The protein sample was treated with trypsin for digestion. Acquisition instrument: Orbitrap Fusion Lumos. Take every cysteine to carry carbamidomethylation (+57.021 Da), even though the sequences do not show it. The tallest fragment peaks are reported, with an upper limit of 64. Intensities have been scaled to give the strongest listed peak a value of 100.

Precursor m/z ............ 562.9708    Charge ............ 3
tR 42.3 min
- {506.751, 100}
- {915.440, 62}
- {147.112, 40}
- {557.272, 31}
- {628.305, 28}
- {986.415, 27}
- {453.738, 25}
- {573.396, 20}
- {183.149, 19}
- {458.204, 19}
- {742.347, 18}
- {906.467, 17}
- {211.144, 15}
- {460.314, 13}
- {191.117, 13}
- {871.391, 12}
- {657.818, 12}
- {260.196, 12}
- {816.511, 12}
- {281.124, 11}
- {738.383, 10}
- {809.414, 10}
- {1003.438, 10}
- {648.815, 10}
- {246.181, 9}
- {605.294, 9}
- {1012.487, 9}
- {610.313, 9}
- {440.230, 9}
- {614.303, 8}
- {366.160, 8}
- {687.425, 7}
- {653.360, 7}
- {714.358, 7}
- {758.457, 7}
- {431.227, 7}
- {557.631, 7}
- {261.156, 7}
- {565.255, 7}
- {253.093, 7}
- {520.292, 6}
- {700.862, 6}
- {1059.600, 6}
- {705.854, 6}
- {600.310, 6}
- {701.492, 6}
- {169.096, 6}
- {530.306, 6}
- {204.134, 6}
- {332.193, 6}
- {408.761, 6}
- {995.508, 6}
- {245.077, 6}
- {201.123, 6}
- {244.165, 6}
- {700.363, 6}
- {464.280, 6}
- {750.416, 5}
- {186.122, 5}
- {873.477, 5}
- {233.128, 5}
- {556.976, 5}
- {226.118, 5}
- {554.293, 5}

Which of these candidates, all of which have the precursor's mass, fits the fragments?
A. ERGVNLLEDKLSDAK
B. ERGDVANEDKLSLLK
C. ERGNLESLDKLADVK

It's B: ERGDVANEDKLSLLK. b and y ions matched: 1 for A, 18 for B and 2 for C.

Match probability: 99%
Marked peaks: 147.11: y1+, 260.20: y2+, 408.76: y7++, 458.20: b4+, 460.31: y4+, 464.28: y8-H2O++, 530.31: y9++, 556.98: precursor-H2O+++, 557.27: b5+, 573.40: y5+, 600.31: a6+, 605.29: b11-H2O++, 614.30: b11++, 628.31: b6+, 648.82: b12-H2O++, 657.82: b12++, 701.49: y6+, 705.85: b13-NH3++, 714.36: b13++, 742.35: b7+, 816.51: y7+, 871.39: b8+, 986.42: b9+, 1059.60: y9+